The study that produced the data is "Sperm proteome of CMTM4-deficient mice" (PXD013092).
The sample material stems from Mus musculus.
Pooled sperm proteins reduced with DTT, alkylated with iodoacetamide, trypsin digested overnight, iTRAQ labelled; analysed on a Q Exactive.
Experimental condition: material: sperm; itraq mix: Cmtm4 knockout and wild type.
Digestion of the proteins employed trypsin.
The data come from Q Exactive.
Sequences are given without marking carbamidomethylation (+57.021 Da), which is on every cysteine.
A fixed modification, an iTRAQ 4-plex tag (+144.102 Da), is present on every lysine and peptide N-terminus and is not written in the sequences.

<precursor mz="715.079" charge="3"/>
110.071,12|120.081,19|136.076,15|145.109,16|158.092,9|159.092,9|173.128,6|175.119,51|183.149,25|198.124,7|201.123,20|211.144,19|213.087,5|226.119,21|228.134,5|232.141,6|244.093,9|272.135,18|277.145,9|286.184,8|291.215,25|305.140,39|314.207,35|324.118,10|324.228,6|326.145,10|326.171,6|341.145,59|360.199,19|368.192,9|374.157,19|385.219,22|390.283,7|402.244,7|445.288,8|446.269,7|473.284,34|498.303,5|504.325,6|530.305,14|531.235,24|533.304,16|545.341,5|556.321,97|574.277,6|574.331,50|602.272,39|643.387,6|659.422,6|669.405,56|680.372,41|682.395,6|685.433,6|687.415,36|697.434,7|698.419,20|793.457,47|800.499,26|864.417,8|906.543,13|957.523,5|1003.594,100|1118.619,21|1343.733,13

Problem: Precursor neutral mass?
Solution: M = (m/z − 1.00728) × 3 = 2142.215 Da.

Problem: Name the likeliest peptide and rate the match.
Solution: SQLTIIPQDPILFSGTLR
Confidence: 99%

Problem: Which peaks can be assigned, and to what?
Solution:
- 120.081: F immonium
- 145.109: cleaved tag
- 158.092: y1-NH3
- 175.119: y1
- 183.149: IP-CO internal
- 198.124: PQ-CO internal
- 211.144: IP internal
- 213.087: DP internal
- 226.119: PQ internal
- 232.141: b1
- 244.093: QD internal
- 324.228: IIP internal
- 326.171: DPI internal
- 341.145: PQD internal
- 360.199: b2
- 445.288: a3
- 446.269: y4
- 473.284: b3
- 533.304: y5
- 556.321: b4-H2O
- 574.331: b4
- 659.422: a5
- 669.405: b5-H2O
- 680.372: y6
- 687.415: b5
- 793.457: y7
- 800.499: b6
- 906.543: y8
- 1003.594: y9
- 1118.619: y10
- 1343.733: y12

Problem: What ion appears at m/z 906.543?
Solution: What appears at m/z 906.543 is y8, namely the last 8 residues (ILFSGTLR), charge 1+.

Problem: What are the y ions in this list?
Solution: y1, y4, y5, y6, y7, y8, y9, y10 and y12.

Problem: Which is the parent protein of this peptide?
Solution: ATP-binding cassette sub-family C member 3 (Abcc3, B2RX12), residues 1360 to 1377.

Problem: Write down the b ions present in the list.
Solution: b1, b2, b3, b4, b5 and b6.